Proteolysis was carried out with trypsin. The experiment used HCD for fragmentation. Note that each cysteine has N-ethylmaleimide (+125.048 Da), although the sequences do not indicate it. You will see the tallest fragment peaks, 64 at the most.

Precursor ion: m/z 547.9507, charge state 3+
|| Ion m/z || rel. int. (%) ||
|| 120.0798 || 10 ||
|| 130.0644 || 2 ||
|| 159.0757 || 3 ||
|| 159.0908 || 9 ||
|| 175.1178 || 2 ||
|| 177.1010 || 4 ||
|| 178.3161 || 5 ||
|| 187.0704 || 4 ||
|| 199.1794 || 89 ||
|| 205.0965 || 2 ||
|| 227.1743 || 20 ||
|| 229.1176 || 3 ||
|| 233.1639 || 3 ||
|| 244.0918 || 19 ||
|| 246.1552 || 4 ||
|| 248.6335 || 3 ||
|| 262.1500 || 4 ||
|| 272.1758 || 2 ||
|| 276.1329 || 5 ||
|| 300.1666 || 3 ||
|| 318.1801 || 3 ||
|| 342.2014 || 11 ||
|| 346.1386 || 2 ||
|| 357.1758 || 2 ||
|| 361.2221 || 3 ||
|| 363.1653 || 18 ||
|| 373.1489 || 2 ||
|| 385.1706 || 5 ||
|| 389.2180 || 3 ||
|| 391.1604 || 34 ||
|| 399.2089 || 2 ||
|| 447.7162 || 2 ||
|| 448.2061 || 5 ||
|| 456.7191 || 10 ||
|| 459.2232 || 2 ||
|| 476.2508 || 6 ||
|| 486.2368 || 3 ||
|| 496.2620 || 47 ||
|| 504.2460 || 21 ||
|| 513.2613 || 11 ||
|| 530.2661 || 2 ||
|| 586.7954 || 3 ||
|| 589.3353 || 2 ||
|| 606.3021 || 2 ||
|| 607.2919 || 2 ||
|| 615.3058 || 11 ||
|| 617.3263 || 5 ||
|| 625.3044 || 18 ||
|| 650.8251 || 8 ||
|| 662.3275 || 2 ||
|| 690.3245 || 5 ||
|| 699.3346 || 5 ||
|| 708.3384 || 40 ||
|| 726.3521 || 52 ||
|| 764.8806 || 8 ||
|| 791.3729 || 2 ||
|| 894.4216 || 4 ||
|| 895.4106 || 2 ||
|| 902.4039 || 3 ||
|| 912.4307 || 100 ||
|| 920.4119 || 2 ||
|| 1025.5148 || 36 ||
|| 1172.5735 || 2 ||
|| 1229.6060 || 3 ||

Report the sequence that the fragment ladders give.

The precursor m/z of 547.9507 at charge 3+ translates to a neutral mass of 1640.830 Da.

From the C-terminus, the y series, with water plus one proton (19.018) as its origin:
y1 175.1178: +156.1000 = R
y2 262.1500: +87.0322 = S
y3 399.2089: +137.0589 = H
y4 496.2620: +97.0531 = P
y5 625.3044: +129.0424 = E
y6 726.3521: +101.0477 = T
y7 912.4307: +186.0786 = W
y8 1025.5148: +113.0841 = L/I
y9 1172.5735: +147.0587 = F
y10 1229.6060: +57.0325 = G
Gap from the last y ion to MH+: 412.23 = a gap of unknown composition

Beginning at a proton (1.007), read the b ions from the N-terminus:
b2 227.1743: +226.1670 = possibly L/I + L/I
b3 342.2014: +115.0271 = D
b ion 617.3263: +275.1249 = a gap (could be F + Q, or K + M(+15.99), in either order)

Across the two ladders, b 342.2014 to the complement of y 1229.6060: 71.04 = A

Sequence with mass gaps: [gap 226.1670]DAGFLWTEPHSR. Any L could be I.

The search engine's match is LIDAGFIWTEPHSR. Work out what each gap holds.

The gap of 226.1670 is LI, calculated 226.168.
Its calculated mass is 1640.831 Da, and the precursor gives 1640.830.

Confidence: very high, 99%
Peak identities: 120.0798: immonium F, 159.0757: DA-CO internal, 159.0908: immonium W, 175.1178: y(1), 177.1010: GF-CO internal, 187.0704: DA internal, 199.1794: a(2), 205.0965: GF internal, 227.1743: b(2), 229.1176: ID internal, 244.0918: DAG internal, 248.6335: y(4) 2+, 262.1500: y(2), 276.1329: AGF internal, 318.1801: GFI internal, 342.2014: b(3), 357.1758: IDAG internal, 389.2180: AGFI internal, 391.1604: DAGF internal, 399.2089: y(3), 447.7162: y(7)-H2O 2+, 448.2061: y(7)-NH3 2+, 456.7191: y(7) 2+, 496.2620: y(4), 513.2613: y(8) 2+, 586.7954: y(9) 2+, 589.3353: a(6), 606.3021: y(10)-H2O 2+, 607.2919: y(5)-H2O, 615.3058: y(10) 2+, 617.3263: b(6), 625.3044: y(5), 650.8251: y(11) 2+, 699.3346: y(12)-H2O 2+, 708.3384: y(12) 2+, 726.3521: y(6), 764.8806: y(13) 2+, 894.4216: y(7)-H2O, 895.4106: y(7)-NH3, 912.4307: y(7), 1025.5148: y(8), 1172.5735: y(9), 1229.6060: y(10)